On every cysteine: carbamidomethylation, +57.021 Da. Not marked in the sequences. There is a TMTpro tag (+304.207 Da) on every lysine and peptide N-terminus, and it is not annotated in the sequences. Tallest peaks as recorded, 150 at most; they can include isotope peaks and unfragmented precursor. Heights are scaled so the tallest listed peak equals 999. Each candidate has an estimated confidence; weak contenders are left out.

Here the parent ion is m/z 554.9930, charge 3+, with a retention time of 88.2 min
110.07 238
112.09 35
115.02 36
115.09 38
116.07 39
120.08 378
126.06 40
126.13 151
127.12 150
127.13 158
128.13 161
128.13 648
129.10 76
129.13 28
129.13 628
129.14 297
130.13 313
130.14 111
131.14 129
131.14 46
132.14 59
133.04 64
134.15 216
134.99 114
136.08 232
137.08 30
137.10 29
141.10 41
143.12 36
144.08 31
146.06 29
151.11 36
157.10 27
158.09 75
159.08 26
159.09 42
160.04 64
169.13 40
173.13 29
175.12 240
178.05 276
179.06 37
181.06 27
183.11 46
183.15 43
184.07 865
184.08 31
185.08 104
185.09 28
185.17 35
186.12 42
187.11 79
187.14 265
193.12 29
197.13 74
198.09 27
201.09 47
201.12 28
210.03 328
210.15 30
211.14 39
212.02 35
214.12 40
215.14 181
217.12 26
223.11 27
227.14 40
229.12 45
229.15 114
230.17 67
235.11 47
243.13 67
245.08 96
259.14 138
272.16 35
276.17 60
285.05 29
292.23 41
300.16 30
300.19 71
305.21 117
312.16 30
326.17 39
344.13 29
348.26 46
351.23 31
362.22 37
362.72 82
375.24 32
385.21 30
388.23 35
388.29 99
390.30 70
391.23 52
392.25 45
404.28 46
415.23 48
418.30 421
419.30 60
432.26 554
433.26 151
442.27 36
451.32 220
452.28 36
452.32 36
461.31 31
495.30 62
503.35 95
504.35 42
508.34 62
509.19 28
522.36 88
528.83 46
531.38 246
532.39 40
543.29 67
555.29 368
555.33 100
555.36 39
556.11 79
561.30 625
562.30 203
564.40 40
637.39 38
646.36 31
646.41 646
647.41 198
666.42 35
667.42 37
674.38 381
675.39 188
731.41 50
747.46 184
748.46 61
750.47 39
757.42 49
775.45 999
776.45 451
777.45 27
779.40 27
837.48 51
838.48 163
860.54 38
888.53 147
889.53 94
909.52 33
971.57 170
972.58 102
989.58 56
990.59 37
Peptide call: LLDELTLEGVTR
Assignment confidence: 99%
Modified residues: only the fixed ones | Chemical formula: C67[13C]7H128N16[15N]2O24 | Error: +2.8 ppm | Intensity explained: 62% | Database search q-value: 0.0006 | Source protein: NAD-dependent protein deacetylase sirtuin-2 (Sirt2, Q8VDQ8) | Location: 58-69 | Organism: Mus musculus | Neutral mass: 1661.957 Da | Order not fixed by the main ion series: none
Peak assignments:
175.12 → y1 +R
276.17 → y2 +T
375.24 → y3 +V
432.26 → y4 +G
561.30 → y5 +E
674.38 → y6 +L
418.30 → b1 +L
531.38 → b2 +L
646.41 → b3 +D
775.45 → b4 +E
888.53 → b5 +L
989.58 → b6 +T
158.09 → y1-NH3
259.14 → y2-NH3
415.23 → y4-NH3
543.29 → y5-H2O
757.42 → y7-H2O
971.57 → b6-H2O
390.30 → a1
747.46 → a4
860.54 → a5
129.10 → internal GV-CO
157.10 → internal GV
173.13 → internal VT-CO
183.11 → internal VT-H2O
187.14 → internal LT-CO
197.13 → internal LT-H2O
201.12 → internal VT
215.14 → internal LT
229.12 → internal LD
243.13 → internal EL
245.08 → internal DE
300.16 → internal LEG
112.09 → imm(R-NH3)
305.21 → tag ion
126.13 → reporter
127.12 → reporter
127.13 → reporter
128.13 → reporter
128.13 → reporter
129.13 → reporter
129.13 → reporter
129.14 → reporter
130.13 → reporter
130.14 → reporter
131.14 → reporter
131.14 → reporter
132.14 → reporter
134.15 → reporter
419.30 → b1 isotope
433.26 → y4 isotope
532.39 → b2 isotope
562.30 → y5 isotope
647.41 → b3 isotope
675.39 → y6 isotope
748.46 → a4 isotope
776.45 → b4 isotope
889.53 → b5 isotope
972.58 → b6-H2O isotope
990.59 → b6 isotope

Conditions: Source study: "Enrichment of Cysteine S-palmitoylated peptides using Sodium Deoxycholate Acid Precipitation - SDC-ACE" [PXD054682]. The study covers Acyrthosiphon pisum and Mus musculus. Conditions of this sample: material: tissue membrane protein fraction (pooled TMT mix of six tissues); tmt channels: kidney, heart, brain, liver, brown adipose tissue, white adipose tissue (2 replicates each), tissue mixture; extract: SDC-ACE enriched de-palmitoylated peptides; method: TMTpro labelling, high pH RP fractionation, Orbitrap Exploris 480, HCD; fraction: high pH fraction 05. Protein cleavage by trypsin. Frag. method: HCD.